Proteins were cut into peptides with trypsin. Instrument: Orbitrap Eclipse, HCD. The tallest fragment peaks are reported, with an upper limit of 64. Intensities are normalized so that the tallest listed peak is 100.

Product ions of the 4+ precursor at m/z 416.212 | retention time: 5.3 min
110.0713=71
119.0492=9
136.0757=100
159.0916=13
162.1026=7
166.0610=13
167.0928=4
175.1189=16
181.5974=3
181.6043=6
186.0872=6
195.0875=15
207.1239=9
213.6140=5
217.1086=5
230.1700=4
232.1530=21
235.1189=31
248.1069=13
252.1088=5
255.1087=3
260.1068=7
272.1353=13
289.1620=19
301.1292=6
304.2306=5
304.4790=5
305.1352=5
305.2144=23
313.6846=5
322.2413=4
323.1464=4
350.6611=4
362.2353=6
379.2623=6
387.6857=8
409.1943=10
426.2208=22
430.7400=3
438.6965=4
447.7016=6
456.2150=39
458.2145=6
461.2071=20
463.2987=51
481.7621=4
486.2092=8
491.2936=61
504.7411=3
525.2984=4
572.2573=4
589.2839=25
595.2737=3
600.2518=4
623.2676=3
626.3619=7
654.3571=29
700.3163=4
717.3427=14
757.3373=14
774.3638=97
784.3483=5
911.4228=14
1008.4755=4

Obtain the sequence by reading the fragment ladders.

With m/z 416.212 and charge 4+, the precursor has a neutral mass of 1660.819 Da.

y ladder, starting at 19.018 for water plus a proton, read from the C-terminus:
y1 175.1189: +156.1011 = R
y2 289.1620: +114.0431 = N
y3 426.2208: +137.0588 = H
y4 589.2839: +163.0631 = Y
y5 717.3427: +128.0588 = Q
y6 774.3638: +57.0211 = G
y7 911.4228: +137.0590 = H
y8 1008.4755: +97.0527 = P
What remains between the final y ion and the whole peptide (MH+)? 653.35 = a gap that fits W + Y, after taking off the terminal +304.21 (order open)

b-ion ladder, read starting at the N-terminus, from a single proton (1.007):
b1 491.2936: +490.2863 = W with the terminal +304.21
b2 654.3571: +163.0635 = Y

The matching peptide is [+304.2071]-WYPHGQYHNR; 1660.818 Da is its calculated mass.

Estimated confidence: secure, 99%
Matched peaks:
* 110.0713 = Imm-H
* 136.0757 = Imm-Y
* 159.0916 = Imm-W
* 167.0928 = HG-CO internal
* 175.1189 = y(1)
* 186.0872 = GQ internal
* 195.0875 = HG internal
* 207.1239 = PH-CO internal
* 213.6140 = y(3)(2+)
* 235.1189 = PH internal
* 252.1088 = HN internal
* 272.1353 = y(2)-NH3
* 289.1620 = y(2)
* 301.1292 = YH internal
* 304.4790 = y(7)(3+)
* 305.2144 = whole tag
* 323.1464 = HGQ internal
* 350.6611 = y(5)-NH3(2+)
* 387.6857 = y(6)(2+)
* 409.1943 = y(3)-NH3
* 426.2208 = y(3)
* 447.7016 = y(7)-NH3(2+)
* 456.2150 = y(7)(2+)
* 463.2987 = a(1)
* 486.2092 = HGQY internal
* 491.2936 = b(1)
* 504.7411 = y(8)(2+)
* 572.2573 = y(4)-NH3
* 589.2839 = y(4)
* 626.3619 = a(2)
* 654.3571 = b(2)
* 700.3163 = y(5)-NH3
* 717.3427 = y(5)
* 757.3373 = y(6)-NH3
* 774.3638 = y(6)
* 911.4228 = y(7)
* 1008.4755 = y(8)